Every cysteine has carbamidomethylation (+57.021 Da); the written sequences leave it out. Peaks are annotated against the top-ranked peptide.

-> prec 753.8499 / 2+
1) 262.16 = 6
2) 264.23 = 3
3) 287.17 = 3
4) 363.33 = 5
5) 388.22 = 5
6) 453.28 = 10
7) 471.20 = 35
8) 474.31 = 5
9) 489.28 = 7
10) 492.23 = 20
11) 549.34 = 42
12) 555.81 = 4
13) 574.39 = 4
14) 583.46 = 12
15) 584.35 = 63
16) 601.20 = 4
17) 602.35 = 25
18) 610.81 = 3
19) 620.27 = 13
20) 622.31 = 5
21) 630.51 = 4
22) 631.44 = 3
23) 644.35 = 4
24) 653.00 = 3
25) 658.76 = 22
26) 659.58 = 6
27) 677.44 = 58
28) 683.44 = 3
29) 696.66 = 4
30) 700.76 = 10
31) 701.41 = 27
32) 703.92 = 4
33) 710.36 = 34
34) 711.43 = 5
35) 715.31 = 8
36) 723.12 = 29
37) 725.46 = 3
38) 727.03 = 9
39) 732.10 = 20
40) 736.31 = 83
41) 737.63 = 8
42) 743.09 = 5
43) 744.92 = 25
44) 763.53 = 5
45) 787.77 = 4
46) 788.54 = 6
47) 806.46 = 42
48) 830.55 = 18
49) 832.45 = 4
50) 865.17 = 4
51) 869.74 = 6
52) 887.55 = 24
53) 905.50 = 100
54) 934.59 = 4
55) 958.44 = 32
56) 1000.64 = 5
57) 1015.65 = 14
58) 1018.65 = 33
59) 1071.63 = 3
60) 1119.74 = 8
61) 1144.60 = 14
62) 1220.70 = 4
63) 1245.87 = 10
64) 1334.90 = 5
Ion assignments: y2 at 262.16 | y3 at 363.33 | y4 at 492.23 | y5 at 549.34 | y6 at 620.27 | y7 at 677.44 | y8 at 806.46 | y9 at 905.50 | y9²⁺ at 453.28 | y10 at 1018.65 | y11 at 1119.74 | y12 at 1220.70 | y12²⁺ at 610.81 | y13 at 1334.90 | b2 at 287.17 | b3 at 388.22 | b4 at 489.28 | b5 at 602.35 | b6 at 701.41 | b7 at 830.55 | b8 at 887.55 | b9 at 958.44 | b10 at 1015.65 | b11 at 1144.60 | b12 at 1245.87 | y4-H2O at 474.31 | y8-H2O at 788.54 | y10-H2O at 1000.64 | b4-H2O at 471.20 | b5-H2O at 584.35 | b6-H2O at 683.44 | a5 at 574.39 | prec-H2O²⁺ at 744.92
Leading candidate: [+43.0058]-ENTTIVEGAGETDK
How sure: probable
Mods: carbamylation on the N-terminus
Precursor mass error: +0.5 ppm
Explained intensity: 68%
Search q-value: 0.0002
Organism: Bacillus subtilis
Observed mass: 1505.685 Da
Residues whose order the peaks leave open: D13-K14

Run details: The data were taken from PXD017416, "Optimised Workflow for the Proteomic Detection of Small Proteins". Source organism: Bacillus subtilis subsp. subtilis str. 168. Sample conditions: strain: 168 trp+; material: cells; extract: Lys-C digest; method: LTQ Orbitrap Elite, CID. Fragmentation method: CID. Expect fragment mass errors of up to 0.5 m/z.